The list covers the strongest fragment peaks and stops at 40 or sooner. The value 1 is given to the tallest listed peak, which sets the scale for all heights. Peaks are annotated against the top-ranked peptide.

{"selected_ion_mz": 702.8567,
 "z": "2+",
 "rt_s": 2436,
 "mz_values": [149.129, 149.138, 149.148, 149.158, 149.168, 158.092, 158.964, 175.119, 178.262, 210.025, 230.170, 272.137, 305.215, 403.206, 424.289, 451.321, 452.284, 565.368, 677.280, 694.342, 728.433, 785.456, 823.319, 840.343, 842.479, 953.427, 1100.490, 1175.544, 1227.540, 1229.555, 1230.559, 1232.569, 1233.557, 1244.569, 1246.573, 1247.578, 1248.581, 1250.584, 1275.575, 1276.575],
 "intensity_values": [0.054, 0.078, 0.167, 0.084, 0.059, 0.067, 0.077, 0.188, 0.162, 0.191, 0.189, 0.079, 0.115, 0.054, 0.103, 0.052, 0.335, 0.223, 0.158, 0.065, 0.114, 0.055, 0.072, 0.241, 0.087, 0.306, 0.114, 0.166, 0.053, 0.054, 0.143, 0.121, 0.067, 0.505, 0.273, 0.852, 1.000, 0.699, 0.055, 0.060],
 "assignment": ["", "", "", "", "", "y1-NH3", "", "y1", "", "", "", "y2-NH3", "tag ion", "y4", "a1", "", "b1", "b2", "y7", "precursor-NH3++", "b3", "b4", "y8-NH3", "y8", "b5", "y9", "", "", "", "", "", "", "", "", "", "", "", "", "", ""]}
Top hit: [TMTpro]-FIYGGC[Carbamidomethyl]GGNR, 99%
PTMs: a TMTpro tag on the N-terminus and carbamidomethylation on C6
Formula: C55[13C]7H94N16[15N]2O17S
Calculated monoisotopic mass: 1403.6941 Da
Precursor error: +3.4 ppm
Bonds covered: 7 of 9
Residues whose order the peaks leave open: G7-N9

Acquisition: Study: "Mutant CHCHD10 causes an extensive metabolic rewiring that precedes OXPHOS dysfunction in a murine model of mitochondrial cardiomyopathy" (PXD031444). Sample from Mus musculus. Recorded for this sample: material: heart. The digest was prepared with trypsin. Fragmentation was carried out by HCD, with Orbitrap Fusion Lumos as the instrument.